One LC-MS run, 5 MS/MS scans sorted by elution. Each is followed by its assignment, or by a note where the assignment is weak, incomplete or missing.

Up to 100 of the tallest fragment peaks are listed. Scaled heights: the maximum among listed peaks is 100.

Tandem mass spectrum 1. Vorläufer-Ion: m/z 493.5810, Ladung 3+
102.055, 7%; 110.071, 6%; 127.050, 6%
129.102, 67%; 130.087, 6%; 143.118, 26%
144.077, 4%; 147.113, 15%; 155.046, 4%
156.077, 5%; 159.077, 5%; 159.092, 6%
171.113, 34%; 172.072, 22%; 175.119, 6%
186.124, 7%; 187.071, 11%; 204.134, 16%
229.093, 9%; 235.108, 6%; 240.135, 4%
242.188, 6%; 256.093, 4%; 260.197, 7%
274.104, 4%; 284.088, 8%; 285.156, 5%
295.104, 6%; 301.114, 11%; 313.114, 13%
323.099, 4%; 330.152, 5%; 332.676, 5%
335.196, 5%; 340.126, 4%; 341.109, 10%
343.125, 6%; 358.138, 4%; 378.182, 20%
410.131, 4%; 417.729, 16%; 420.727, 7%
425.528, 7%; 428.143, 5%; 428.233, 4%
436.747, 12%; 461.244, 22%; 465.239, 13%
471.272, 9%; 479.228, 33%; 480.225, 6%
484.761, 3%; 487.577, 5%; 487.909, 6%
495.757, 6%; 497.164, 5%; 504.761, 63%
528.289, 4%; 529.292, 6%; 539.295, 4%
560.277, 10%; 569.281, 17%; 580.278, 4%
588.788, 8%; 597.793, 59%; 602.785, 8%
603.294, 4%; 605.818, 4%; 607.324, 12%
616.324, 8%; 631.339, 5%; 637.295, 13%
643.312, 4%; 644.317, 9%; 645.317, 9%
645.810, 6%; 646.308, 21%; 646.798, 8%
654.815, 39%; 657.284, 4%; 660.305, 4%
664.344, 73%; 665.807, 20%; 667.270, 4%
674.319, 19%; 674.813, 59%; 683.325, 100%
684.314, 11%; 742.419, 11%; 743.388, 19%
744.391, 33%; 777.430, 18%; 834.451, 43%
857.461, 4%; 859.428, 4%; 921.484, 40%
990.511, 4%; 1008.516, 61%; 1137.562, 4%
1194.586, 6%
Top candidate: LGNGESSGLGKTC(+71.04)GK, more likely than not, 75%
Assigned peaks: 147.113 (y1) | 204.134 (y2) | 378.182 (y3) | 479.228 (y4) | 607.324 (y5) | 664.344 (y6) | 332.676 (y6++) | 777.430 (y7) | 834.451 (y8) | 417.729 (y8++) | 921.484 (y9) | 461.244 (y9++) | 1008.516 (y10) | 504.761 (y10++) | 1137.562 (y11) | 569.281 (y11++) | 1194.586 (y12) | 597.793 (y12++) | 654.815 (y13++) | 683.325 (y14++) | 171.113 (b2) | 285.156 (b3) | 129.102 (y1-H2O) | 130.087 (y1-NH3) | 186.124 (y2-H2O) | 990.511 (y10-H2O) | 495.757 (y10-H2O++) | 560.277 (y11-H2O++) | 588.788 (y12-H2O++) | 645.810 (y13-H2O++) | 646.308 (y13-NH3++) | 674.319 (y14-H2O++) | 674.813 (y14-NH3++) | 143.118 (a2) | 487.577 (prec-H2O+++) | 487.909 (prec-NH3+++) | 144.077 (int(GN-CO)) | 159.077 (int(GE-CO)) | 172.072 (int(GN)) | 187.071 (int(GE)) | 229.093 (int(GNG)) | 256.093 (int(GES-H2O)) | 274.104 (int(GES)) | 301.114 (int(NGE)) | 358.138 (int(GNGE)) | 102.055 (E immonium)

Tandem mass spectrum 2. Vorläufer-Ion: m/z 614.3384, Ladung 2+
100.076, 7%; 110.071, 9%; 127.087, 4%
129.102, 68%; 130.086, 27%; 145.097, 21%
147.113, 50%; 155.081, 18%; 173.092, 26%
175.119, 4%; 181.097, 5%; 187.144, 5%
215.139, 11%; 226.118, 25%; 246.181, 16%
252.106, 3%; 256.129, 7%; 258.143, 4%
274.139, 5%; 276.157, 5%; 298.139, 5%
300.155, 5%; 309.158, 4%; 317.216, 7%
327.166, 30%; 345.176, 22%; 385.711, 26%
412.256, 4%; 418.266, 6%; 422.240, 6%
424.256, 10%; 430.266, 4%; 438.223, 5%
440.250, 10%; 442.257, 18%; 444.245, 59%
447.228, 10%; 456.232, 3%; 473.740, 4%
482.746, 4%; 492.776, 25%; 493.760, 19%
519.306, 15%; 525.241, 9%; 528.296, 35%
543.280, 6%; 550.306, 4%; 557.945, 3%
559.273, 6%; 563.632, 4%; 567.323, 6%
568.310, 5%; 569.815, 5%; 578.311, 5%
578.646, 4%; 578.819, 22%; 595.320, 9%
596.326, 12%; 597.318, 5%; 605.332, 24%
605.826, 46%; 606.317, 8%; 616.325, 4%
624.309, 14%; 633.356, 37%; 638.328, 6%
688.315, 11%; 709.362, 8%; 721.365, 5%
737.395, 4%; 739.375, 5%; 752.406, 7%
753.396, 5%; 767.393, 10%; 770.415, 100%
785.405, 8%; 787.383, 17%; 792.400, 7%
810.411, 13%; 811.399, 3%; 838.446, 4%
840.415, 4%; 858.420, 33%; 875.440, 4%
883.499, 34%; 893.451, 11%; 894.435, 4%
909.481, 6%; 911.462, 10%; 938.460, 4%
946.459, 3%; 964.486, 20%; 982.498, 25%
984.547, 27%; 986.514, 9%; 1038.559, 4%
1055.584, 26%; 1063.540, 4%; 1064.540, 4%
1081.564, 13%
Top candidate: ATATIHNTTAVK, almost certain, 99%
Formula: C52H90N16O18; Theoretical neutral mass: 1226.6619 Da; Precursor error: +0.3 ppm; Organism: Akkermansia muciniphila
Assigned peaks: 147.113 (y1) | 246.181 (y2) | 317.216 (y3) | 418.266 (y4) | 633.356 (y6) | 770.415 (y7) | 385.711 (y7++) | 883.499 (y8) | 442.257 (y8++) | 984.547 (y9) | 492.776 (y9++) | 1055.584 (y10) | 528.296 (y10++) | 578.819 (y11++) | 173.092 (b2) | 345.176 (b4) | 595.320 (b6) | 709.362 (b7) | 810.411 (b8) | 911.462 (b9) | 456.232 (b9++) | 982.498 (b10) | 1081.564 (b11) | 129.102 (y1-H2O) | 130.086 (y1-NH3) | 616.325 (y6-NH3) | 752.406 (y7-H2O) | 1038.559 (y10-NH3) | 569.815 (y11-H2O++) | 155.081 (b2-H2O) | 226.118 (b3-H2O) | 327.166 (b4-H2O) | 440.250 (b5-H2O) | 792.400 (b8-H2O) | 893.451 (b9-H2O) | 894.435 (b9-NH3) | 447.228 (b9-H2O++) | 964.486 (b10-H2O) | 482.746 (b10-H2O++) | 1064.540 (b11-NH3) | 145.097 (a2) | 567.323 (a6) | 605.332 (prec-H2O++) | 605.826 (prec-NH3++) | 187.144 (int(TI-CO)) | 215.139 (int(TI)) | 256.129 (int(TAT-H2O)) | 274.139 (int(TAT)) | 110.071 (H immonium)

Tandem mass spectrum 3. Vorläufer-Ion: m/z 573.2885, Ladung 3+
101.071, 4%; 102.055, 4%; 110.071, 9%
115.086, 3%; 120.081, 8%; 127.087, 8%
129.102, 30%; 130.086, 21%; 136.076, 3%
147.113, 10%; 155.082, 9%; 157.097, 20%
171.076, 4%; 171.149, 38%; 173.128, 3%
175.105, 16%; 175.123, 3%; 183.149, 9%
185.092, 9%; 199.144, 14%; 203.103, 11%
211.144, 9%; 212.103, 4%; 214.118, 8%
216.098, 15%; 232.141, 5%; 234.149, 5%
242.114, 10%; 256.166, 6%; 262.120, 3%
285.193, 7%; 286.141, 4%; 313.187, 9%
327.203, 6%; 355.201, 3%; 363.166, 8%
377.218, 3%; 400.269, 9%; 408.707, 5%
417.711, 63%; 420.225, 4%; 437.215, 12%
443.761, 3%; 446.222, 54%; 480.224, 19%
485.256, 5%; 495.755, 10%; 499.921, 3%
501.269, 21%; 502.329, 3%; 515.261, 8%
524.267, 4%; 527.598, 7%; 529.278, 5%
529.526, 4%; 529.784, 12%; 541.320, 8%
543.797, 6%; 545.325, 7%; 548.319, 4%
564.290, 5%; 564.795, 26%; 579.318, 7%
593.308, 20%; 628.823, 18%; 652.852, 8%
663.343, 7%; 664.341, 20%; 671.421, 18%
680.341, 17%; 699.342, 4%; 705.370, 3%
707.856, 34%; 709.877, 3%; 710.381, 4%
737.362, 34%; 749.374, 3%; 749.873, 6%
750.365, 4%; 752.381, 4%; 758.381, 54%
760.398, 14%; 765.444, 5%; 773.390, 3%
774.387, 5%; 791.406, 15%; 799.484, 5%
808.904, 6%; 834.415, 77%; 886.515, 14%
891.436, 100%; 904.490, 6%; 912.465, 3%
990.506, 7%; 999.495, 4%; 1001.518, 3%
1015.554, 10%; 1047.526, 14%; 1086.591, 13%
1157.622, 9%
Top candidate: TTTSALC(+71.04)AHLMREGR, about even, 55%
Assigned peaks: 232.141 (y2) | 485.256 (y8++) | 628.823 (y10++) | 664.341 (y11++) | 707.856 (y12++) | 758.381 (y13++) | 808.904 (y14++) | 203.103 (b2) | 699.342 (y12-NH3++) | 749.374 (y13-H2O++) | 749.873 (y13-NH3++) | 185.092 (b2-H2O) | 286.141 (b3-H2O) | 102.055 (E immonium) | 110.071 (H immonium)

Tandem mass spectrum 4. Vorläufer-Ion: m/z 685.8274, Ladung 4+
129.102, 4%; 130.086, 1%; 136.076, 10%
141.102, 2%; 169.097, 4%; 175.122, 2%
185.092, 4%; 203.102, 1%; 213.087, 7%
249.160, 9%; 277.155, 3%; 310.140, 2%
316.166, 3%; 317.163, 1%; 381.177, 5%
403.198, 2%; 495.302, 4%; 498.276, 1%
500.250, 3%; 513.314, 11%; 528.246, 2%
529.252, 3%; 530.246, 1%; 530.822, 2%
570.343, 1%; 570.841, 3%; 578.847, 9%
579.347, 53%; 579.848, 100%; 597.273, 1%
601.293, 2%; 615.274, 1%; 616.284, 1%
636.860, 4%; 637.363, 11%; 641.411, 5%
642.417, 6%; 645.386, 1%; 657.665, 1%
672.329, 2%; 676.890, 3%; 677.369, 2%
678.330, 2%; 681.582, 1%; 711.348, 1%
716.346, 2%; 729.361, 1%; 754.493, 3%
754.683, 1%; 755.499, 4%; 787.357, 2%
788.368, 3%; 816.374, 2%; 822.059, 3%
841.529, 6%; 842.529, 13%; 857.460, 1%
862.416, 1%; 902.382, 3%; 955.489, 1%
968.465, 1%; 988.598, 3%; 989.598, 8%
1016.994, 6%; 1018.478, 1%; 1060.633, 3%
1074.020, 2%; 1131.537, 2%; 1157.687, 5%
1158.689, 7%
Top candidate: LYTTDNPNVLRMEYKDDATAGN(-17.03)GAK, more likely than not, 70%
Assigned peaks: 500.250 (y6) | 601.293 (y7) | 672.329 (y8) | 787.357 (y9) | 902.382 (y10) | 597.273 (y12++) | 968.465 (y18++) | 1016.994 (y19++) | 678.330 (y19+++) | 1074.020 (y20++) | 716.346 (y20+++) | 1131.537 (y21++) | 754.683 (y21+++) | 788.368 (y22+++) | 822.059 (y23+++) | 277.155 (b2) | 1018.478 (b9) | 129.102 (y1-H2O) | 130.086 (y1-NH3) | 249.160 (a2) | 681.582 (prec-NH3++++) | 136.076 (Y immonium)

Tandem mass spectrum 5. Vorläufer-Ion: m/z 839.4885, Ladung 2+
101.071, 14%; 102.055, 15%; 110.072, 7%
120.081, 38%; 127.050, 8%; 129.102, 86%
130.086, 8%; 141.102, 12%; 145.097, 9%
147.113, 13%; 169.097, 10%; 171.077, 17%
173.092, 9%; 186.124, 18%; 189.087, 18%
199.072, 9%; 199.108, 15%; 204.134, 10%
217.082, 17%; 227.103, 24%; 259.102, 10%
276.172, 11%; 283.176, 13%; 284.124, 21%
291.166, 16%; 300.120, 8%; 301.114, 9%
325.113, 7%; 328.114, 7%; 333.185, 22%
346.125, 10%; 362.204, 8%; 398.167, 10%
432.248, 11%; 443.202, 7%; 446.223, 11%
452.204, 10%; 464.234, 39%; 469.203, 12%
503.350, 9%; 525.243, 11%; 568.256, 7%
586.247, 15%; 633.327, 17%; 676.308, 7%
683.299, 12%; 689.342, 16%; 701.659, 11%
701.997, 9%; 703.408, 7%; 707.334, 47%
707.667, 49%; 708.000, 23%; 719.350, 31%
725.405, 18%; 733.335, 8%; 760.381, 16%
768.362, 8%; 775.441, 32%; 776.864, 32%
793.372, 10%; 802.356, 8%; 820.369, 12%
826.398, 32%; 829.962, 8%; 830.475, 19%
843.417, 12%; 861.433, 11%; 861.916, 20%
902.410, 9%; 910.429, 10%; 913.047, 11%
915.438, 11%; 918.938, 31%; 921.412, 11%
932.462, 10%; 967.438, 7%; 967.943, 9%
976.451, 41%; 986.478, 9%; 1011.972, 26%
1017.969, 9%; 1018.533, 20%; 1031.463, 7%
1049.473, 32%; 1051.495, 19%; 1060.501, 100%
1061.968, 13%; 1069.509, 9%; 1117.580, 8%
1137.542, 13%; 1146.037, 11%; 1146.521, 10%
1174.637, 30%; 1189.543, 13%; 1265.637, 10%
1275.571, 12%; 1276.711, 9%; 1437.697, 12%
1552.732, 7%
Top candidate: KVFKGVSLDSLAVGEK with an M+1 precursor, more likely than not, 75%
Assigned peaks: 147.113 (y1) | 432.248 (y4) | 703.408 (y7) | 1018.533 (y10) | 1174.637 (y12) | 725.405 (y14++) | 129.102 (y1-H2O) | 130.086 (y1-NH3) | 830.475 (prec-NH3++) | 102.055 (E immonium) | 120.081 (F immonium)

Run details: The sample originates from Akkermansia muciniphila ATCC BAA-835. Conditions of this sample: strain: MucT (ATCC BAA-835); material: cells; medium: basal medium; treatment: vehicle control; time: 21 h. Proteolysis was carried out with trypsin. Instrument: Orbitrap Exploris 480, HCD.